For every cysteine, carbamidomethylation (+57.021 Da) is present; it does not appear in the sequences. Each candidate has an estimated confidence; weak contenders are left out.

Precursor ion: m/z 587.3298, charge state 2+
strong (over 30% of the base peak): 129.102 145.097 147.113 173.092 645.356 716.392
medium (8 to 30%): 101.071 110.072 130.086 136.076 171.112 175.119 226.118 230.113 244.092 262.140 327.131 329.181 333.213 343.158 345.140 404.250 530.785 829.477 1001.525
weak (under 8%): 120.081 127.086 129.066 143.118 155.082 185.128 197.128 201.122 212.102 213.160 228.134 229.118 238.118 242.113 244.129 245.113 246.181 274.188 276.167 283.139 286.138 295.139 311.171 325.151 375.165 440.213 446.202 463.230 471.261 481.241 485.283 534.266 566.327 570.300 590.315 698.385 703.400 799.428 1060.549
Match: LGGDKLNTIDK
Estimated probability: 99%
Mods: none
Elemental formula: C50H88N14O18
Monoisotopic mass: 1172.6401 Da
Error: +4.2 ppm
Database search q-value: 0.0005
Observed mass: 1172.645 Da
Cleavage: one end was not made by the enzyme
Fragment assignments: 147.11 y1 | 262.14 y2 | 590.32 y5 | 703.40 y6 | 1060.55 y10 | 530.79 y10^2 | 171.11 b2 | 228.13 b3 | 343.16 b4 | 471.26 b5 | 698.39 b7 | 799.43 b8 | 129.10 y1-18 | 130.09 y1-17 | 244.13 y2-18 | 245.11 y2-17 | 325.15 b4-18 | 566.33 b6-18 | 143.12 a2 | 311.17 int(LNT-18) | 329.18 int(LNT)

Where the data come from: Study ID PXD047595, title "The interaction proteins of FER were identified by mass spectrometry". Organism(s): Arabidopsis thaliana. Conditions of this sample: genotype: FER-GFP transgenic; treatment: FER-GFP pull-down. Protease for the digest: trypsin. Peptides were fragmented with HCD and the spectra were recorded on Q Exactive Plus.